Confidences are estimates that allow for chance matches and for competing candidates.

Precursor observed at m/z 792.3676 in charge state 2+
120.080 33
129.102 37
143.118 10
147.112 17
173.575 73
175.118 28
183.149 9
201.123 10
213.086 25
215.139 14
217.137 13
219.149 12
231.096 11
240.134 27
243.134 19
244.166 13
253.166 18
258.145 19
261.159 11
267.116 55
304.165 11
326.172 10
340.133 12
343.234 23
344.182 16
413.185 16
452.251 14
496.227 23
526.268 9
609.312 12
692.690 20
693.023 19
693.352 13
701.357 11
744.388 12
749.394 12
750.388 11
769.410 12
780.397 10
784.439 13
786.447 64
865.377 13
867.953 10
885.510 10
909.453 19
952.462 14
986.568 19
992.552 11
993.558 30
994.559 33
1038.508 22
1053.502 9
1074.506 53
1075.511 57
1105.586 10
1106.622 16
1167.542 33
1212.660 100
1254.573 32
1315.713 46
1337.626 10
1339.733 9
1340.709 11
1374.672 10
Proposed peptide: ETVSEESNVLC(mmts)LSK
Confidence in the match: 90%
Next best: n/a
Mods: methylthio (MMTS) blocking on C11 | Formula: C64H110N16O26S2 | Calculated monoisotopic mass: 1582.7219 Da | Bond coverage: 8 of 13 | Protein: Elongation factor 2 (Eef2, P58252) | Precursor neutral mass: 1582.721 Da | Order taken from the database: E1-T2, S7-V9, C11-S13
What each peak is:
m/z 129.102: y(1)-H2O
m/z 147.112: y(1)
m/z 213.086: b(2)-H2O
m/z 231.096: b(2)
m/z 496.227: y(4)
m/z 609.312: y(5)
m/z 909.453: y(8)
m/z 1038.508: y(9)
m/z 1167.542: y(10)
m/z 1254.573: y(11)

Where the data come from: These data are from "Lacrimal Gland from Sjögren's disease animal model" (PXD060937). Species: Mus musculus. The sample: material: lacrimal gland; strain: BALB/c; health: healthy control; time: 38 weeks of age; extract: urea lysate, S-Trap tryptic digest. The peptides result from digestion with trypsin. Instrument and fragmentation method: Orbitrap Fusion ETD, HCD.